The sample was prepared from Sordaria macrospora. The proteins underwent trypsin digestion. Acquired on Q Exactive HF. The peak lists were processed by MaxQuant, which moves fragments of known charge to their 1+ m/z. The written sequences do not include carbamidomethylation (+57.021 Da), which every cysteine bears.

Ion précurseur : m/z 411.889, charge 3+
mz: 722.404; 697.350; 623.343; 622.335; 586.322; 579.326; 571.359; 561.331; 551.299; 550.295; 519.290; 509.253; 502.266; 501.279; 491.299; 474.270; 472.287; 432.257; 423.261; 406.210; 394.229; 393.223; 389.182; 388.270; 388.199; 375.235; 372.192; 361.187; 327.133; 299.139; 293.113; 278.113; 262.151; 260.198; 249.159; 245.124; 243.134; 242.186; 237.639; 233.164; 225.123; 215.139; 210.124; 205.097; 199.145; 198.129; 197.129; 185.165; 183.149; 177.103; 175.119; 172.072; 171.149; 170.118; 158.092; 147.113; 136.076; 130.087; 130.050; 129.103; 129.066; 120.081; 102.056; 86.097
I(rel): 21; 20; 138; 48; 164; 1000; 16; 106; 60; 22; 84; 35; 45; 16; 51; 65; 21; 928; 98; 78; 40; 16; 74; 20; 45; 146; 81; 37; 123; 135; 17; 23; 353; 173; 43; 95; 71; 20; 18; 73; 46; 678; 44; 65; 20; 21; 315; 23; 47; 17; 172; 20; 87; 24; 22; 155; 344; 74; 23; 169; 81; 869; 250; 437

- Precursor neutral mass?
  1232.645 Da, calculated as (m/z − 1.00728) × 3.

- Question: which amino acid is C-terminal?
  Lysine, written K.

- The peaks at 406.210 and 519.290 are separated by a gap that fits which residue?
  Here the gap is 113.080, a match for leucine or isoleucine (L/I) with its residue mass of 113.084.

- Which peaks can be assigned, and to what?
  147.11 = y1 +K, 260.20 = y2 +L, 423.26 = y3 +Y, 586.32 = y4 +Y, 406.21 = b3 +KYN, 519.29 = b4 +L, 129.10 = y1-H2O, 130.09 = y1-NH3, 242.19 = y2-H2O, 697.35 = y5-H2O, 388.20 = b3-H2O, 389.18 = b3-NH3, 501.28 = b4-H2O, 502.27 = b4-NH3, 491.30 = a4, 86.10 = imm L/I, 102.06 = imm E, 136.08 = imm Y

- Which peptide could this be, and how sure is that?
  KYNLEYYLK [99%]

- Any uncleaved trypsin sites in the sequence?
  Total missed: 1 (after K1).

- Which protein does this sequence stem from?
  Pyruvate carboxylase (SMACR_05967, A0A8S8ZUM7), residues 689 to 697.